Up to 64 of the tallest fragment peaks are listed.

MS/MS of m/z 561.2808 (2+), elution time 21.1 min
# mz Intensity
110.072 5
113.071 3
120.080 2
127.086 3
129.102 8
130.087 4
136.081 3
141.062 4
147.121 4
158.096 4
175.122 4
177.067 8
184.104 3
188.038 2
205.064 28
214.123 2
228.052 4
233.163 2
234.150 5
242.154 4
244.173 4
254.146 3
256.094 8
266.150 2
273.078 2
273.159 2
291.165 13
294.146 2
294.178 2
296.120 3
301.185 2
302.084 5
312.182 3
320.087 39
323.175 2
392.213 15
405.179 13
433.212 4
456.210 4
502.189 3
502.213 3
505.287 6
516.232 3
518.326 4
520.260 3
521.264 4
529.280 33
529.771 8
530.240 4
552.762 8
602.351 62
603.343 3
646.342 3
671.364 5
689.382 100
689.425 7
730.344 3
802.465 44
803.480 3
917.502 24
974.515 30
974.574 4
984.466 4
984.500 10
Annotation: y7+ = 689.382, y6+ = 602.351, y8+ = 802.465, b3+ = 320.087, parent-CH4SO++ = 529.280, y10+ = 974.515, b2+ = 205.064, y9+ = 917.502, y4+ = 392.213, y3+ = 291.165, y1-H2O+ = 129.102, a2+ = 177.067, b3-CH4SO+ = 256.094, parent-NH3++ = 552.762, b3-H2O+ = 302.084, y1-NH3+ = 130.087, b5-CH4SO+ = 456.210, b7+ = 730.344, y3-H2O+ = 273.159
Best match: M[Oxidation]GDISPLTGSK (firm)
Mass error: +3.2 ppm
Explained intensity: 72%
Bond coverage: 7 of 10
Protein match: Peroxidase (LOC115702218, A0A803QSK5)
Protein positions: 300-310
Organism: Cannabis sativa
Measured neutral mass: 1120.547 Da

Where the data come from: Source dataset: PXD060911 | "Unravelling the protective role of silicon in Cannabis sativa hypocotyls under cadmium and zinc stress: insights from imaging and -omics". Taxon: Cannabis sativa. The study asks how cadmium and zinc stress affect bast fibre formation in young hemp hypocotyls, and whether silicon protects against them. Plants were grown as control, silicon alone, cadmium, cadmium plus silicon, zinc, and zinc plus silicon, with 4 biological replicates each. Hypocotyl cell wall proteins were extracted in fractions and analysed by proteomics alongside microscopy. Conditions of this sample: material: hypocotyl; treatment: cadmium + silicon. The protease used was trypsin. Which instrument and fragmentation? TripleTOF 6600 and CID.